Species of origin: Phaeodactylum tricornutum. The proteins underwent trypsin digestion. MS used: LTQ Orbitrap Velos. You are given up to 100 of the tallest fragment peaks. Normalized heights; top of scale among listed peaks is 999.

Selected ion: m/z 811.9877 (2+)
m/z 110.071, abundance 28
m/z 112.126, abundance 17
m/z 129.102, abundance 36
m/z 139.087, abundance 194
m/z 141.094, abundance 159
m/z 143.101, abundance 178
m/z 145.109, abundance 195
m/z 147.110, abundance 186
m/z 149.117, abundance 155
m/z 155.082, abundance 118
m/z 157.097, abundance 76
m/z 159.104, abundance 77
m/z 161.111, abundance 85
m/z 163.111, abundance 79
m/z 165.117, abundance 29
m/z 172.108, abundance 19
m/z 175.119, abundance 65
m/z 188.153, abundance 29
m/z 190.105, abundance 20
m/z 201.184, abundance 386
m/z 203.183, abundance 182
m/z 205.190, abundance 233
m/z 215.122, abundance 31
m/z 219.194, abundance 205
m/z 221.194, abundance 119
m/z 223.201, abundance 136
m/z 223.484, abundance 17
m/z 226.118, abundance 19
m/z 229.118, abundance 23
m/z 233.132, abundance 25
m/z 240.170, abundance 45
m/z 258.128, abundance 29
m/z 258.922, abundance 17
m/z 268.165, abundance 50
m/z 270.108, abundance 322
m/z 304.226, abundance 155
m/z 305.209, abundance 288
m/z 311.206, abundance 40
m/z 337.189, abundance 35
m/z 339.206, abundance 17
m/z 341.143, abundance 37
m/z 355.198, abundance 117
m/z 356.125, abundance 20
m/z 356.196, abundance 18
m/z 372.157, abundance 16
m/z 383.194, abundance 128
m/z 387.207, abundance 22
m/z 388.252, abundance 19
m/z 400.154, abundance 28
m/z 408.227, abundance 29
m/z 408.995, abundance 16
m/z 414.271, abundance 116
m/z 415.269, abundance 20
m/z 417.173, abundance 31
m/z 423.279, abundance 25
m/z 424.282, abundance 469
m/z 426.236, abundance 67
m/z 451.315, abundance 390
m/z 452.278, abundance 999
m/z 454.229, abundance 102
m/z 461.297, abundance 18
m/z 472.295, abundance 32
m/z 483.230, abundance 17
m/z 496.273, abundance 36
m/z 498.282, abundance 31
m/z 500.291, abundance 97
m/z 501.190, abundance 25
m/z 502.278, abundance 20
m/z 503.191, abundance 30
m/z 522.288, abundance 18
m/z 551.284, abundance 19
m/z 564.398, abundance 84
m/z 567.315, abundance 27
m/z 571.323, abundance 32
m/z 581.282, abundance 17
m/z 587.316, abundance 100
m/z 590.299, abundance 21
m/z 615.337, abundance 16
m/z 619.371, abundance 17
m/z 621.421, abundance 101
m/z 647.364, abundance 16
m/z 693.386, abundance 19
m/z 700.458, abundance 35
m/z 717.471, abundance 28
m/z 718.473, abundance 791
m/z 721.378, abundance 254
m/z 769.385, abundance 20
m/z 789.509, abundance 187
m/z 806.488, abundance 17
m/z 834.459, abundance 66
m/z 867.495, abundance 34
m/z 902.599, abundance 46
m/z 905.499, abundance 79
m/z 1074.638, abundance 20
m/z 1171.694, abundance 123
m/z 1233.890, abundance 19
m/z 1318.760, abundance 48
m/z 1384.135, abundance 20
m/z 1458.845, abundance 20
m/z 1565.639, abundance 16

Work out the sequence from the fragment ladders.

The precursor ion at m/z 811.9877 carries charge 2+, so its neutral mass is 1621.961 Da.

Reading the y ions from the C-terminus, with water plus a proton (19.018) as the start:
y1 451.315: +432.297 = K(+304.21)
y2 564.398: +113.083 = L/I
y3 621.421: +57.023 = G
y4 718.473: +97.052 = P
y5 789.509: +71.036 = A
y6 902.599: +113.090 = L/I
y8 1074.638: +172.039 = a gap, perhaps D + G
y9 1171.694: +97.056 = P
Delta mass, final y ion to intact peptide (MH+): 451.27 = F with the terminal +304.21

Beginning at a proton (1.007), read the b ions from the N-terminus:
b1 452.278: +451.271 = F with the terminal +304.21
b? 721.378: +269.100 = residues left unassigned
b? 834.459: +113.081 = L/I
b? 905.499: +71.040 = A

That gives (itraq8)-FP[172.039]LAPGLK(itraq8); these steps do not settle the rest. L = Leu or Ile.

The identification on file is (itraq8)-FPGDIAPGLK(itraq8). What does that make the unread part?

- GD: calculated 172.048, observed 172.039
The peptide's calculated mass is 1621.965 Da.

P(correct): 99%
Ion assignments: 451.32 is y1 | 564.40 is y2 | 621.42 is y3 | 718.47 is y4 | 789.51 is y5 | 902.60 is y6 | 1074.64 is y8 | 1171.69 is y9 | 452.28 is b1 | 721.38 is b4 | 834.46 is b5 | 905.50 is b6 | 700.46 is y4-H2O | 424.28 is a1 | 693.39 is a4 | 226.12 is internal APG | 268.17 is internal PGL | 270.11 is internal PGD | 454.23 is internal PGDIA | 305.21 is cleaved tag